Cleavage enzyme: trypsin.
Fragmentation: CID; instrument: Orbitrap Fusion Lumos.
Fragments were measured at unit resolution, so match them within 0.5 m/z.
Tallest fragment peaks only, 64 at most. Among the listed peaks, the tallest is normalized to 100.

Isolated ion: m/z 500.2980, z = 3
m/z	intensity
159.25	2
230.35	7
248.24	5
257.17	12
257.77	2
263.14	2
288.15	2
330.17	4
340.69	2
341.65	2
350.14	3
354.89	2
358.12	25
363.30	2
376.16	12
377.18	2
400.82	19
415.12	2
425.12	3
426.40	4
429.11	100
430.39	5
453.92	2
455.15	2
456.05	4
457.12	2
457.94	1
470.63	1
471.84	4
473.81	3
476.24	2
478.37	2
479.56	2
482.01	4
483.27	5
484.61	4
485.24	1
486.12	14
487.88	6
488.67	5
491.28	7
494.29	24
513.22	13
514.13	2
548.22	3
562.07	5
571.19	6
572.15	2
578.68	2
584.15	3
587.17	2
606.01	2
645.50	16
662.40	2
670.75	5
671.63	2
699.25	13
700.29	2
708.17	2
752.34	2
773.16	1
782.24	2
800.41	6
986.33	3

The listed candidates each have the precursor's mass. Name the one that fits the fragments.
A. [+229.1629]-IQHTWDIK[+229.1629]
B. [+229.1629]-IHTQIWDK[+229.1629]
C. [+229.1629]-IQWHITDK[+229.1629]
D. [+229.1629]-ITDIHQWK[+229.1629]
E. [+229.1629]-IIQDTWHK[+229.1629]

E; [+229.1629]-IIQDTWHK[+229.1629].

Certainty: almost certain
Peaks accounted for: 376.16 y1, 513.22 y2, 257.17 y2²⁺, 584.15 b3, 986.33 b6, 358.12 y1-H2O, 400.82 y4²⁺ or b5²⁺, 699.25 y3 or b4, 377.18 y1 M+1, 514.13 y2 M+1